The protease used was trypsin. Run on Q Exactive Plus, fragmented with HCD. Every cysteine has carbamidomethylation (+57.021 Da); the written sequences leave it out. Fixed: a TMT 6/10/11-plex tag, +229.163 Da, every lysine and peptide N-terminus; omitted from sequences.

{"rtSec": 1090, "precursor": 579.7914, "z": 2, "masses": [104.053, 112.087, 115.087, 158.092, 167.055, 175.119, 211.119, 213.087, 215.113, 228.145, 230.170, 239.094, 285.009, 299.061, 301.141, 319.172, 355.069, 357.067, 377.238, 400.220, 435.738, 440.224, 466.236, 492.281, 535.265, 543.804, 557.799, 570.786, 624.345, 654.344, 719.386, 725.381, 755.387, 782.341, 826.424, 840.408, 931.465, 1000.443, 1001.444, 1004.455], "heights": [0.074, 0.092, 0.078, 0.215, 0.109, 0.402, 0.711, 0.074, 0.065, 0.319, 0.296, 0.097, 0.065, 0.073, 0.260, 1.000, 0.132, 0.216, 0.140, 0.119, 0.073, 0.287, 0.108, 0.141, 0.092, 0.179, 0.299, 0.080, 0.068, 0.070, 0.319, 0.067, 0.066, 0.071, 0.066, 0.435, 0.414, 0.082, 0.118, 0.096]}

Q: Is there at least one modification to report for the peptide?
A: No, there is none to report.

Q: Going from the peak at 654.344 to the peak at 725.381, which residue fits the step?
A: That is a gap of 71.037, so it matches alanine (A) (residue mass 71.037).

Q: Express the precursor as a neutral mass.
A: That works out to 1157.568 Da: (m/z − 1.00728) × 2.

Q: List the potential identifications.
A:
#1 FYNADGSR	fairly confident

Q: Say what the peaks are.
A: 175.119 [y1] | 319.172 [y3] | 782.341 [y7] | 377.238 [b1] | 654.344 [b3] | 725.381 [b4] | 840.408 [b5] | 158.092 [y1-NH3] | 301.141 [y6-H2O++] | 570.786 [parent-H2O++] | 112.087 [imm R-NH3] | 230.170 [intact tag]

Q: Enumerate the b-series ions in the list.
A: b1, b3, b4 and b5.

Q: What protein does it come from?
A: Diaminopimelate epimerase (dapF, A0A6P1ZCQ3), residues 60 to 67.